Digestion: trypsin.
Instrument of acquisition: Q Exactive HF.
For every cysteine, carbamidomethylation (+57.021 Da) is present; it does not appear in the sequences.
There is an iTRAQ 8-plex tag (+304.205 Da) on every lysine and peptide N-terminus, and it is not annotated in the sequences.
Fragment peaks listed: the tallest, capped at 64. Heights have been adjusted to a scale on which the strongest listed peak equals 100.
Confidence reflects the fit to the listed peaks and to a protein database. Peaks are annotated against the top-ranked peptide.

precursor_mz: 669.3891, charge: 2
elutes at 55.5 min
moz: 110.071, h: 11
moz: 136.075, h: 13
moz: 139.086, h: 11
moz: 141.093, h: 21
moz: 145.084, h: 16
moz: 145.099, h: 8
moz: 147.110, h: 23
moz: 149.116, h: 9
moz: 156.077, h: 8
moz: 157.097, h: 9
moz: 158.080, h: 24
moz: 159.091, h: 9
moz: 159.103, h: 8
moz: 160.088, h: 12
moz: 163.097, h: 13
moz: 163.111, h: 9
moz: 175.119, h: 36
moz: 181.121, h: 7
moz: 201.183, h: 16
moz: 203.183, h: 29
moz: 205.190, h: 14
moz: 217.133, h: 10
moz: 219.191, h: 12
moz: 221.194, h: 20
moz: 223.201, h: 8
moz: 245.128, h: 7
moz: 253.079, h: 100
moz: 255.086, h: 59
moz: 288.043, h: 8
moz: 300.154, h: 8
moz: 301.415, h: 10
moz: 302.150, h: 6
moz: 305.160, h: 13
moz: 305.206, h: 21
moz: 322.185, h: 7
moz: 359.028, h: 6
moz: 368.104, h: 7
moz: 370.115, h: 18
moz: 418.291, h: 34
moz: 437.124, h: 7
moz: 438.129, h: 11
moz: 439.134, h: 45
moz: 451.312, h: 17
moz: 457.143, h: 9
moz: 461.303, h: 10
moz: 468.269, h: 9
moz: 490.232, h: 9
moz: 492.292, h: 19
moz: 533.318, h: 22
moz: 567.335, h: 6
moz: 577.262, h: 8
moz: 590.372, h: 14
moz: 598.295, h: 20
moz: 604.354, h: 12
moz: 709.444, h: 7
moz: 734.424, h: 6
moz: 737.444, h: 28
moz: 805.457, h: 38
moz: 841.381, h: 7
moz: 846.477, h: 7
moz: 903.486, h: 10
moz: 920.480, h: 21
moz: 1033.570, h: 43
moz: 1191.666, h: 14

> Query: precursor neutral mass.
The expression (m/z − 1.00728) × 2 evaluates to 1336.764 Da.

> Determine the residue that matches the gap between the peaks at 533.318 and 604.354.
A difference of 71.036 is observed; it matches alanine (A), residue mass 71.037.

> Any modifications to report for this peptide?
No reportable modification.

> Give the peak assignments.
175.12: y1+, 322.19: y2+, 492.29: y4+, 734.42: y6+, 805.46: y7+, 920.48: y8+, 418.29: b1+, 533.32: b2+, 604.35: b3+, 846.48: b5+, 305.16: y2-NH3+, 300.15: int DAI

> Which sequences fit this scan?
LDAIEGIFR
Match confidence: 99%